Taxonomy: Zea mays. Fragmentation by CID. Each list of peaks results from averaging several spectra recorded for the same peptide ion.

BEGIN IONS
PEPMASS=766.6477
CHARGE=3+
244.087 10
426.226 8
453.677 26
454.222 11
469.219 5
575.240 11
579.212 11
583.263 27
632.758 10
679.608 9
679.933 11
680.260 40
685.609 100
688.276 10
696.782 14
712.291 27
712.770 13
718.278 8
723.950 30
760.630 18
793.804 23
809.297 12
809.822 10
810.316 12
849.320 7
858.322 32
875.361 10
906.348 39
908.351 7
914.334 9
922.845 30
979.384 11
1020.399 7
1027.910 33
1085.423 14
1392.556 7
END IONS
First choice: GADPLEEYC(cam)KDNPETDEC(cam)R
Reliability: near certain, 99%
Not ruled out: none found
Molecular formula: C92H140N26O39S2
Monoisotopic mass: 2296.9212 Da
Intensity explained: 85%
Assigned peaks: y16+++ 685.609, y5 680.260, y7 906.348, y16++ 1027.910, y13++ 858.322, y14++ 922.845, y17+++ 723.950, b6 583.263, y7++ 453.677, y12++ 793.804, precursor-H2O+++ 760.630, b12++ 696.782, y17++ 1085.423, y6 809.297, b14++ 13C 810.316, y15++ 979.384, y4 579.212, b5 454.222, b14++ 809.822, b8 875.361, b3 244.087, b12-NH3++ 688.276, y14-NH3++ 914.334, a5 426.226, y13-H2O++ 849.320, b12 1392.556, y8 1020.399, internal PLEE 469.219